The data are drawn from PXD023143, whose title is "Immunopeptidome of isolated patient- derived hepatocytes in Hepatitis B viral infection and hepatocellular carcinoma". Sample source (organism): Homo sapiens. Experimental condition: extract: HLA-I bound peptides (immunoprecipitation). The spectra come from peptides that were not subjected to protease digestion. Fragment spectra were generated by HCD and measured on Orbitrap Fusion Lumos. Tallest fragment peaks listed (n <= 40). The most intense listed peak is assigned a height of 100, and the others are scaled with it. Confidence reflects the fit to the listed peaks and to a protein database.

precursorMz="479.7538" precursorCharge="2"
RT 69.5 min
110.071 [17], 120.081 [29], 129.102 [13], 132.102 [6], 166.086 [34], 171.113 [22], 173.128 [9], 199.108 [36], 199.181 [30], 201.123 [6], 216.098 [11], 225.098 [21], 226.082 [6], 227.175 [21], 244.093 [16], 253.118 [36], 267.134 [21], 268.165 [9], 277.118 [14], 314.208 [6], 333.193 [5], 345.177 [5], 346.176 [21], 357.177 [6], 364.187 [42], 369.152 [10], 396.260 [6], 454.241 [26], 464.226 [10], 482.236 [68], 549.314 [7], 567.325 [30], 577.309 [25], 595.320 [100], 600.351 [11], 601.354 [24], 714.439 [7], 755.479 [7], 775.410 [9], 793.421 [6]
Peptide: HSSGILPTF
Posterior probability: 99%
Calculated monoisotopic mass: 957.4920 Da
Share of listed intensity explained: 74%
Bonds covered: 6 of 8
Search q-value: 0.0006
Protein's organism: Homo sapiens
Residues whose order the peaks leave open: H1-S2, S3-G4
Interpreted peaks:
110.071 → imm. H
120.081 → imm. F
166.086 → y1
171.113 → internal-GI
199.108 → internal-PT
199.181 → internal-IL-CO
225.098 → b2
227.175 → internal-IL
267.134 → y2
345.177 → internal-SSGI
346.176 → y3-H2O
364.187 → y3
369.152 → b4
454.241 → a5
464.226 → b5-H2O
482.236 → b5
567.325 → a6
577.309 → b6-H2O
595.320 → b6
775.410 → b8-H2O
793.421 → b8